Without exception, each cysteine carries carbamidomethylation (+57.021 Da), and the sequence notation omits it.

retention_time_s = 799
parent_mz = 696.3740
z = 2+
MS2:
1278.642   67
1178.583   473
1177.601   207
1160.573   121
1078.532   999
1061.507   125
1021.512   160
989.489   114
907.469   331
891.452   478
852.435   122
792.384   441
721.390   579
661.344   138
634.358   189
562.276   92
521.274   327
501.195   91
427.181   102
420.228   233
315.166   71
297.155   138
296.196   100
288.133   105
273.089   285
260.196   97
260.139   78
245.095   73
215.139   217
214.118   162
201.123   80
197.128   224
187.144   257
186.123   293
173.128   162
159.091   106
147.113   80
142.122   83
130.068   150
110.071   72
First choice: LTVGNWSLTCLK
Probability: 0.99
Alternative assignments: none
Intensity explained: 57%; Residues the ladder does not order: none
Annotation:
147.113: y1
260.196: y2
420.228: y3
521.274: y4
634.358: y5
721.390: y6
907.469: y7
1021.512: y8
1078.532: y9
1177.601: y10
1278.642: y11
215.139: b2
1061.507: y9-NH3
1160.573: y10-NH3
197.128: b2-H2O
296.196: b3-H2O
187.144: a2
173.128: internal TV-CO
201.123: internal TV
159.091: Imm-W

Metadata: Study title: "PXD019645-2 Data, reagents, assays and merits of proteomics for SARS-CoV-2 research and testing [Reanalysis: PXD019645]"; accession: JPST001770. The study provides deep-scale proteomes of cell lines used in SARS-CoV-2 research (Calu-3, Caco-2, ACE2-transfected A549 and Vero E6) and follows proteome changes in Vero E6 cells on viral infection. It also builds spectral libraries for DIA and PRM assays of SARS-CoV-2 proteins. Protease used: trypsin. These spectra were measured on Orbitrap Fusion Lumos.